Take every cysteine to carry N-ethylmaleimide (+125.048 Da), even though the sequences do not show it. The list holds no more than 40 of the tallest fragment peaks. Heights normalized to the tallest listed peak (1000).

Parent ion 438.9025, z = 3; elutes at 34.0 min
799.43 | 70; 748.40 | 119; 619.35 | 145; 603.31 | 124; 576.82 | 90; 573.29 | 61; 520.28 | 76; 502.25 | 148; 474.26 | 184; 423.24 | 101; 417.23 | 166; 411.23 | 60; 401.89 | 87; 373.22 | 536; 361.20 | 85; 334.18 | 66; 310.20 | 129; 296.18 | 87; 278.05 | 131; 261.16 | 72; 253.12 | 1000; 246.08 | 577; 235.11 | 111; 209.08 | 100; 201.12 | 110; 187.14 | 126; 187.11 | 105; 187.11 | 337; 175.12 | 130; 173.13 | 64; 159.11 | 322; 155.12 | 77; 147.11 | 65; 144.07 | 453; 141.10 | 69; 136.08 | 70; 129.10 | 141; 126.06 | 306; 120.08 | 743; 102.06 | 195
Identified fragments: y1 +K (147.11), y4 +PEE (502.25), y5 +A (573.29), b9 2+ (520.28), y1-H2O (129.10), imm(E) (102.06)
Best match: ASVK(+114.04)IEAPEEK
Match probability: 60%
Alternative assignments: -

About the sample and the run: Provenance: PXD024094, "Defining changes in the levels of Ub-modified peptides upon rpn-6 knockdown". The sample was prepared from Caenorhabditis elegans. Sample conditions: material: whole worms; genotype: wild type; time: day 5 of adulthood; extract: diGly (K-ε-GG) peptide enrichment; treatment: rpn-6 RNAi. Protein cleavage by trypsin. Mass spectrometer: Q Exactive HF. Fragmentation method: HCD.